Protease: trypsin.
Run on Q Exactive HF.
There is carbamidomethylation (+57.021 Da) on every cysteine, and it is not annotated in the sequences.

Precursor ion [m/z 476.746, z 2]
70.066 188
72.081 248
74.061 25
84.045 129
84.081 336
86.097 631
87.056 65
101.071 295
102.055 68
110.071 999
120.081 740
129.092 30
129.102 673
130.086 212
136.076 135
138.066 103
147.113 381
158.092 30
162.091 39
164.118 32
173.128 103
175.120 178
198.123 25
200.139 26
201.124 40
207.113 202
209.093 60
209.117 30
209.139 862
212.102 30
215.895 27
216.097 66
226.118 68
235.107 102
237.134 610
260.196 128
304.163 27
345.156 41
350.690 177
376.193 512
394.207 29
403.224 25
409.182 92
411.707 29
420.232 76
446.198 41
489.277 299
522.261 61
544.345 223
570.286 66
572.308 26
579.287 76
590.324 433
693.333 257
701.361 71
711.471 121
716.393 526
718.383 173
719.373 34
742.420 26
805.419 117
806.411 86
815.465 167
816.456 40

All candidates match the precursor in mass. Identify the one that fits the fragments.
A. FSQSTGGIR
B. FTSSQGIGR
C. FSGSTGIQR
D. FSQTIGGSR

D
b and y ions matched in the spectrum: 5 for A, 2 for B, 4 for C and 7 for D.

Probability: 99%
Marked peaks: 120.081 -> F immonium | 86.097 -> L/I immonium | 376.193 -> y4 | 590.324 -> y6 | 489.277 -> y5 | 101.071 -> Q immonium | 207.113 -> a2 | 175.120 -> y1 | 350.690 -> y7-H2O^2 | 718.383 -> y7 | 84.045 -> Q-NH3 immonium | 805.419 -> y8 | 235.107 -> b2 | 701.361 -> y7-NH3 | 345.156 -> b3-H2O | 446.198 -> b4-H2O | 158.092 -> y1-NH3 | 394.207 -> y8-H2O^2 | 572.308 -> y6-H2O | 74.061 -> T immonium
Apparently also in the isolation window: HVGDLGNIK (2+), giving 147.113 -> y1 | 237.134 -> b2 | 260.196 -> y2 | 409.182 -> b4 | 544.345 -> y5 | 579.287 -> b6 | 693.333 -> b7 | 716.393 -> y7 | 806.411 -> b8 | 815.465 -> y8